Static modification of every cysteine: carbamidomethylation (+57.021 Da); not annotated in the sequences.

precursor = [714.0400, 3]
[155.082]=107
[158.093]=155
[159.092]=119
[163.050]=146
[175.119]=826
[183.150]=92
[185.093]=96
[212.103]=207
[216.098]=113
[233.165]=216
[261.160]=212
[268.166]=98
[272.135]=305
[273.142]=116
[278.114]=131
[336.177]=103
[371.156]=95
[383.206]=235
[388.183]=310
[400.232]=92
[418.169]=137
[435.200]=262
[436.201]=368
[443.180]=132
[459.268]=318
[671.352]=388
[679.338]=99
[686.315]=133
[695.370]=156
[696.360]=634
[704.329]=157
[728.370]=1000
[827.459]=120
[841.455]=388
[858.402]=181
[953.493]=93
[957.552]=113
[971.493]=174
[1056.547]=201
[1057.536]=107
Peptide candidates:
* QTTEMLPGILSQLGPDGLNR (90%)
Molecular formula: C91H154N26O31S
Calculated mass: 2139.0994 Da
Explained intensity: 56%
Protein: Transcription factor BTF3 (101747148, A0A8R2C9N9)
Taxon: Bombyx mori
Neutral mass: 2139.098 Da
Residues the ladder does not order: Q1-L6, P7-G8, S11-Q12, P15-D16, G17-N19
Peak labels:
int(PG)	155.082
y(1)-NH3	158.093
y(1)	175.119
b(2)-H2O	212.103
int(SQ)	216.098
int(LPG)	268.166
y(2)-NH3	272.135
y(6) 2+	336.177
b(4)-NH3	443.180
y(4)	459.268
y(6)	671.352
b(6)-H2O	686.315
b(6)	704.329
y(7)	728.370
y(8)	841.455
b(8)	858.402
b(9)	971.493
y(10)	1056.547

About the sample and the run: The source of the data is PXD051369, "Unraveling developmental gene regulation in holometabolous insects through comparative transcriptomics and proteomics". The analysed material came from Bombyx mori. Proteins were digested with trypsin. The measurements used Orbitrap Exploris 480 as the mass spectrometer and HCD for fragmentation.